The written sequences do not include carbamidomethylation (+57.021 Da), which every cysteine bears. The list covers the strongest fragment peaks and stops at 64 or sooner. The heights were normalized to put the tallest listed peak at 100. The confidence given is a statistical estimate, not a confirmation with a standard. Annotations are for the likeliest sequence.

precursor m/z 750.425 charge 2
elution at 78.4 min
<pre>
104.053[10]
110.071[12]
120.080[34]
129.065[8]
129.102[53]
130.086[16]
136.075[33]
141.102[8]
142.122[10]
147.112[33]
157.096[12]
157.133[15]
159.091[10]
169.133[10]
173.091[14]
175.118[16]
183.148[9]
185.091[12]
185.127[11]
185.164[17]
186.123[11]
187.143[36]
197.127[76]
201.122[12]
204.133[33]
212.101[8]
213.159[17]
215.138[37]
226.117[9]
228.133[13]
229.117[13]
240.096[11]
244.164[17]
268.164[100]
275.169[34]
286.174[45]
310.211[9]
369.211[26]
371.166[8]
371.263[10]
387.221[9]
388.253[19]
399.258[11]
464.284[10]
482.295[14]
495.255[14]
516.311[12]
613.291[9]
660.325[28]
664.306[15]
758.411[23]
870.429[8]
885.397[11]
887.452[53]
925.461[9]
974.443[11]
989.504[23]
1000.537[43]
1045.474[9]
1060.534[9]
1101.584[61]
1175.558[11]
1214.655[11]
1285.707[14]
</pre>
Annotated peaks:
268.16 → b3-18
197.13 → b2-18
1101.58 → y10
887.45 → y8
129.10 → y1-18
286.17 → b3
1000.54 → y9
215.14 → b2
187.14 → a2
275.17 → y3
147.11 → y1
204.13 → y2
758.41 → y7
388.25 → y4
130.09 → y1-17
157.13 → AL-28 internal
1285.71 → y12
482.30 → b5-18
173.09 → TA internal
516.31 → y5
185.13 → AL internal
186.12 → y2-18
399.26 → b4
371.26 → a4
387.22 → TALT internal
870.43 → y8-17
129.07 → AG internal
371.17 → NQQ internal
Ranked matches:
1) ITALTLENQQLAGK 99%
Modified residues: none
Theoretical neutral mass: 1498.8355 Da
Intensity explained: 62%
Bonds covered: 11 of 13
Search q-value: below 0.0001
Protein: Retinoic acid induced 14 (rai14, A0A671Y1D2)
Residues: 380-393
Neutral mass: 1498.835 Da
Stretches of unproven order: I1-T2, N8-Q9

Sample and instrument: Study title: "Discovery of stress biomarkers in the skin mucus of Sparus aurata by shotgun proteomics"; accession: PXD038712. Organism(s): Sparus aurata. Sample details: material: skin mucus; treatment: repeated net-handling. The enzyme used for digestion was trypsin. The spectra were recorded on Q Exactive.